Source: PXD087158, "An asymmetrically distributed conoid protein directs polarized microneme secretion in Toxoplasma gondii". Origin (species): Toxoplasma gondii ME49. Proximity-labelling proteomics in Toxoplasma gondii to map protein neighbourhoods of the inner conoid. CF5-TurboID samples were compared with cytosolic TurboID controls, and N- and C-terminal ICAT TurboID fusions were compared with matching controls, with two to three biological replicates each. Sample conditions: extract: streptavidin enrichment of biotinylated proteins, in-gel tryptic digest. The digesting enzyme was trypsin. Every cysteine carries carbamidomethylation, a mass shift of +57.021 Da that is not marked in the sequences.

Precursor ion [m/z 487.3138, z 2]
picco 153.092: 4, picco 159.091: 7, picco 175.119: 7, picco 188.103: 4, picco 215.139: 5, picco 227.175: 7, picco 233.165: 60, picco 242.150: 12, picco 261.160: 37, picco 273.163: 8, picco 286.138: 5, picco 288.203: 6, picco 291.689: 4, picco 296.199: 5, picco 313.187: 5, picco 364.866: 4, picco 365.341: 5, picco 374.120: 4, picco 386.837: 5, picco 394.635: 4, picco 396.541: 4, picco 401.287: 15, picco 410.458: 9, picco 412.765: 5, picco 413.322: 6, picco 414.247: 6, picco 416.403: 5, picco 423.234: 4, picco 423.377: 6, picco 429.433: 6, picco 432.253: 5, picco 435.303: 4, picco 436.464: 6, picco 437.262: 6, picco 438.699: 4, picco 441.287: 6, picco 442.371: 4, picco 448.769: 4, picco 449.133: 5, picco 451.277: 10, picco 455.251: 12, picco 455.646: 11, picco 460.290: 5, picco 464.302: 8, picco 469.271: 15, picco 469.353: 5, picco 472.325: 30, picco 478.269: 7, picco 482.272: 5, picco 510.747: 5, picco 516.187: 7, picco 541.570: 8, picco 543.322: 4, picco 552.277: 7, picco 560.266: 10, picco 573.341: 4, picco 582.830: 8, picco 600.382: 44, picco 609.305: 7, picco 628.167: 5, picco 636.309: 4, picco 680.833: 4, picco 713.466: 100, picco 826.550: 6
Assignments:
| m/z | ion |
|---|---|
| 713.466 | y6 |
| 233.165 | a2 |
| 600.382 | y5 |
| 261.160 | b2 |
| 472.325 | y4 |
| 401.287 | y3 |
| 242.150 | LQ internal |
| 227.175 | LL internal |
| 175.119 | y1 |
| 288.203 | y2 |
| 826.550 | y7 |
| 313.187 | LQA internal |
| 573.341 | b5 |
Candidates, best first:
- FLLQALLR, 99%
Mods: none
Monoisotopic mass: 972.6120 Da
Precursor mass error: +1.0 ppm
Explained intensity: 52%
Backbone bonds with an ion: 7 of 7
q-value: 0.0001
Protein match: Alpha/beta hydrolase family protein (TGME49_226470, S8EXM3)
Residues whose order the peaks leave open: none